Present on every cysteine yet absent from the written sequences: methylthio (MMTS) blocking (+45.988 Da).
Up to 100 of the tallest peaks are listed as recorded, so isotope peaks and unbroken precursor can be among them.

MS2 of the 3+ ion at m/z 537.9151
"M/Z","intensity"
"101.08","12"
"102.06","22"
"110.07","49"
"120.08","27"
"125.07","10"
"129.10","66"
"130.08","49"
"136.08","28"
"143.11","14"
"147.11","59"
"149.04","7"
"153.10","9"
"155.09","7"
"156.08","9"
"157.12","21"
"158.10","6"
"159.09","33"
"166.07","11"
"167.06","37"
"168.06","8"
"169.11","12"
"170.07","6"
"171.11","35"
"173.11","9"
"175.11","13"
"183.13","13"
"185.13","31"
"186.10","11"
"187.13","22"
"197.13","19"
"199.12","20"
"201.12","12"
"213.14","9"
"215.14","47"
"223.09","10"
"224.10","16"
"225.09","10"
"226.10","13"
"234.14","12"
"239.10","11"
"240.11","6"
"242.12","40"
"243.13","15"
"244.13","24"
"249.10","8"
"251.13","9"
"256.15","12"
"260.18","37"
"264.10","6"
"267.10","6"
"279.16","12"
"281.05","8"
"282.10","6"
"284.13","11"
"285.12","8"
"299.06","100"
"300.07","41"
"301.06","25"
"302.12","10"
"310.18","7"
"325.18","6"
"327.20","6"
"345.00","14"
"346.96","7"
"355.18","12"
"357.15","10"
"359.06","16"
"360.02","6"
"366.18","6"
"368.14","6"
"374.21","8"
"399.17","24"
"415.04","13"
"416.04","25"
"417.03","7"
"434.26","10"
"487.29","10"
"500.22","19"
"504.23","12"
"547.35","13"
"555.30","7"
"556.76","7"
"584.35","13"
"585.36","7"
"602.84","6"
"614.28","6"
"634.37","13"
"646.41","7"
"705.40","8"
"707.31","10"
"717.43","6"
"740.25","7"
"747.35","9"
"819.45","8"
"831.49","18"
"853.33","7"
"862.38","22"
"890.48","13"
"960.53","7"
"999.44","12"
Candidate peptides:
1) TPWDIHDDENEIK (confident)
Theoretical neutral mass: 1610.7213 Da | Precursor error: +1.4 ppm | Bonds covered: 7 of 12 | Protein match: SHSP domain-containing protein (KY290_018264, A0ABQ7VDR3) | Residues the ladder does not order: T1-P2, D8-I12
Peak annotations:
102.06	imm(E)
110.07	imm(H)
147.11	y(1)
159.09	imm(W)
171.11	a(2)
500.22	b(4)
556.76	y(9)^2
614.28	y(10)^2
707.31	y(11)^2
747.35	y(6)
862.38	y(7)
999.44	y(8)
Probable co-eluting peptide: LENAVLSLSK (2+, m/z 537.31): y(2) 234.14, b(2) 243.13, y(4) 434.26, y(5) 547.35, y(6) 646.41, y(8) 831.49, y(9) 960.53

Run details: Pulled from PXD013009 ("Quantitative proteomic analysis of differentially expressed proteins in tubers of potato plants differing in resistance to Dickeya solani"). The sample under study is from Solanum tuberosum. The sample: material: tuber tissue. Proteolysis: trypsin. These spectra were measured on Q Exactive.